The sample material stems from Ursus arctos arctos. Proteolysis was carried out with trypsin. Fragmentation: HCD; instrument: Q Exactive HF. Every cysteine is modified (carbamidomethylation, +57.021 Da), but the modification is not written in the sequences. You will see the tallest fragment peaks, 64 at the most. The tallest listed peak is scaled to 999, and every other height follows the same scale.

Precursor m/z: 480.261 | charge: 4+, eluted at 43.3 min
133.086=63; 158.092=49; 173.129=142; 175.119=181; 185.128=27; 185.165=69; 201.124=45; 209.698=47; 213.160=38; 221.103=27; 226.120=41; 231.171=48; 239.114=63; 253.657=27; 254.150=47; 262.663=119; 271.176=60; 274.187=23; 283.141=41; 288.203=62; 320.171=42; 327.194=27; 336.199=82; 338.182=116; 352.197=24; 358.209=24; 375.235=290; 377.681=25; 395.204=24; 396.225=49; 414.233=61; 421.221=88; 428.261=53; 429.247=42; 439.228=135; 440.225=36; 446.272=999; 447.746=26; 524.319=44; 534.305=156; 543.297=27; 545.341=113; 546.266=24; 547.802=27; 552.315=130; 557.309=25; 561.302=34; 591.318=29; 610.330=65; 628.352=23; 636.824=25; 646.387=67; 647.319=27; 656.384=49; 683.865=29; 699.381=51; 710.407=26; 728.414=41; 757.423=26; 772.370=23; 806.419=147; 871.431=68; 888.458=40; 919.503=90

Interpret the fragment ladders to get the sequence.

The precursor at m/z 480.261 with charge 4+ has a neutral mass of 1917.015 Da.

y series, reading in from the C-terminus, initial value water plus a proton (19.018):
y1 175.119: +156.101 = R
y2 288.203: +113.084 = L/I
y3 375.235: +87.032 = S
y4 446.272: +71.037 = A
y5 545.341: +99.069 = V
y6 646.387: +101.046 = T
y7 806.419: +160.032 = C(+57.02)
y8 919.503: +113.084 = L/I
What is left from the last y ion to MH+: 998.52 = an unresolved gap

b series, N-terminal residue first, counted from a proton (1.007):
b2 201.124: +200.117 = maybe L/I + S, or T + V; order not shown
b3 338.182: +137.058 = H
b4 439.228: +101.046 = T
b5 552.315: +113.087 = L/I
b6 699.381: +147.066 = F
b8 871.431: +172.050 = maybe D + G; order not shown

b 871.431 plus y 919.503 differs from the neutral mass plus two protons by 128.10 = K

Reading, N- to C-terminus: <200.117>HTLF<172.050>KLCTVASLR (unresolved stretches are given as masses). Each L may be isoleucine.

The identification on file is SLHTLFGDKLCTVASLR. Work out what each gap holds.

200.117 = SL (calculated 200.116)
172.050 = GD (calculated 172.048)
Whole peptide: calculated 1917.014 Da, measured 1917.015.

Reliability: 0.99
Assigned peaks: 175.119 = y1, 288.203 = y2, 375.235 = y3, 446.272 = y4, 545.341 = y5, 646.387 = y6, 806.419 = y7, 919.503 = y8, 610.330 = y11 2+, 683.865 = y12 2+, 201.124 = b2, 338.182 = b3, 439.228 = b4, 552.315 = b5, 699.381 = b6, 871.431 = b8, 636.824 = b11 2+, 158.092 = y1-NH3, 271.176 = y2-NH3, 358.209 = y3-NH3, 428.261 = y4-H2O, 429.247 = y4-NH3, 395.204 = y7-NH3 2+, 320.171 = b3-H2O, 421.221 = b4-H2O, 534.305 = b5-H2O, 547.802 = b10-H2O 2+, 173.129 = a2, 524.319 = a5, 221.103 = internal HT-H2O, 239.114 = internal HT, 352.197 = internal LHT, 414.233 = internal GDKL